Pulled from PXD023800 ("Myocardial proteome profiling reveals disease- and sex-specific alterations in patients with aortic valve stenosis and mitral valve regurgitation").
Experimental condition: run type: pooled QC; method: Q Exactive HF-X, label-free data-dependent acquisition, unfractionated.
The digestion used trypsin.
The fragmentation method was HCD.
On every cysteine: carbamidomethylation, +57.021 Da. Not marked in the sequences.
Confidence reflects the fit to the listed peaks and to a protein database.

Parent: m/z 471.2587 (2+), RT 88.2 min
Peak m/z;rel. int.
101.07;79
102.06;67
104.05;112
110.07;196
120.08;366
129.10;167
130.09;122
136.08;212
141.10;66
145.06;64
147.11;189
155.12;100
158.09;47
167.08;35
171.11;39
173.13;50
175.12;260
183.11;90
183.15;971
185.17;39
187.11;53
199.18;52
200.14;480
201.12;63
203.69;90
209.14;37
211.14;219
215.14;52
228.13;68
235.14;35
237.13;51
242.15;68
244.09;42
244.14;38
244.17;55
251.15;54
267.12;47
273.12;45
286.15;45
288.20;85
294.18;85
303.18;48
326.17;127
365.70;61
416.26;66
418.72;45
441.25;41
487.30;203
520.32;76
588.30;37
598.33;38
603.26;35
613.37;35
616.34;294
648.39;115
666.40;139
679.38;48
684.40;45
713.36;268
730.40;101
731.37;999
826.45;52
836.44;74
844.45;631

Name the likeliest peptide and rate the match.
PLDEALQR
Reliability: 0.99

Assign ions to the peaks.
* 731.37 = y6
* 183.15 = a2
* 844.45 = y7
* 616.34 = y5
* 713.36 = y6-H2O
* 175.12 = y1
* 211.14 = b2
* 487.30 = y4
* 326.17 = b3
* 101.07 = immonium Q
* 242.15 = internal LQ
* 102.06 = immonium E
* 416.26 = y3
* 826.45 = y7-H2O
* 303.18 = y2
* 158.09 = y1-NH3
* 286.15 = y2-NH3
* 598.33 = y5-H2O

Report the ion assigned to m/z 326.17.
The peak at m/z 326.17 is the ion b3, which here means the first 3 residues (PLD), charge 1+.

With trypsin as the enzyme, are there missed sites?
Count: 0.

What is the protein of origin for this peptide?
Plectin (PLEC, Q15149), residues 4544 to 4551.

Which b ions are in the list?
b2 and b3.